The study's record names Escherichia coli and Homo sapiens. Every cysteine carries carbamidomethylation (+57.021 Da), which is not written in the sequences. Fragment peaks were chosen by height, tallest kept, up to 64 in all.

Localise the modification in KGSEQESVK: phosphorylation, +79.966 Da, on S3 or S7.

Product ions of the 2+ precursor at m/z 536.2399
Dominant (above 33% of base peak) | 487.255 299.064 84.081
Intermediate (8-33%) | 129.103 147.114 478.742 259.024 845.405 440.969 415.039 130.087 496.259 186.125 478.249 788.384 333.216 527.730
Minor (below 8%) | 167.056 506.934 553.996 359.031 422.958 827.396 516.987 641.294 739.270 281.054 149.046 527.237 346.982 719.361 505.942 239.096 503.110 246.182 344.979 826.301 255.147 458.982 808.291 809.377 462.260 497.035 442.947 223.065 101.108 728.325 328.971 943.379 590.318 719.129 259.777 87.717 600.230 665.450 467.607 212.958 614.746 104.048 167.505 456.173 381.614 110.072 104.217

The site is S3, and the peptide is written KGS(+79.97)EQESVK. Checked against y3 at 333.216, y6 at 719.361 and b6 at 739.270: S3 fits, no fit for S7.

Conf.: confident
Annotated peaks:
| m/z | ion |
|---|---|
| 84.081 | Imm-K-NH3 |
| 101.108 | a1 |
| 129.103 | y1-H2O |
| 130.087 | y1-NH3 |
| 147.114 | y1 |
| 186.125 | b2 |
| 246.182 | y2 |
| 255.147 | b3-H3PO4 |
| 333.216 | y3 |
| 462.260 | y4 |
| 487.255 | parent-H3PO4²⁺ |
| 527.237 | parent-H2O²⁺ |
| 527.730 | parent-NH3²⁺ |
| 590.318 | y5 |
| 641.294 | b6-H3PO4 |
| 719.361 | y6 |
| 728.325 | b7-H3PO4 |
| 739.270 | b6 |
| 788.384 | y7-H3PO4 |
| 808.291 | b7-H2O |
| 826.301 | b7 |
| 827.396 | b8-H3PO4 |
| 845.405 | y8-H3PO4 |
| 943.379 | y8 |